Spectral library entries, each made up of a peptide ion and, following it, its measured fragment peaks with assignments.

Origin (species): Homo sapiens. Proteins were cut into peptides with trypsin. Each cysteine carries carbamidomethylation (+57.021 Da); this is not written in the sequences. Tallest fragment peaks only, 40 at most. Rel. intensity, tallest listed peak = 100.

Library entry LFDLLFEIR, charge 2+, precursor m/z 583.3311
```
905.507, int 100 y7
564.313, int 69 y4
677.399, int 52 y5
376.187, int 30 b3
790.480, int 30 y6
233.164, int 19 a2
1052.570, int 16 y8
564.746, int 14
574.250, int 10
489.276, int 9 b4
459.688, int 9
417.245, int 9 y3
261.160, int 9 b2
461.276, int 9 a4
403.676, int 8
288.200, int 8 y2
289.208, int 7
787.346, int 7
259.144, int 7
468.704, int 6
788.325, int 6
573.751, int 6
862.360, int 5
394.166, int 5
258.144, int 4
574.354, int 4
468.692, int 4
575.284, int 4
240.014, int 4
409.686, int 4
759.312, int 4
556.242, int 4
707.334, int 4
677.254, int 4
441.191, int 4
767.110, int 3
657.221, int 3
403.151, int 3
379.643, int 3
233.174, int 3
```
Confidence: almost certain, 99%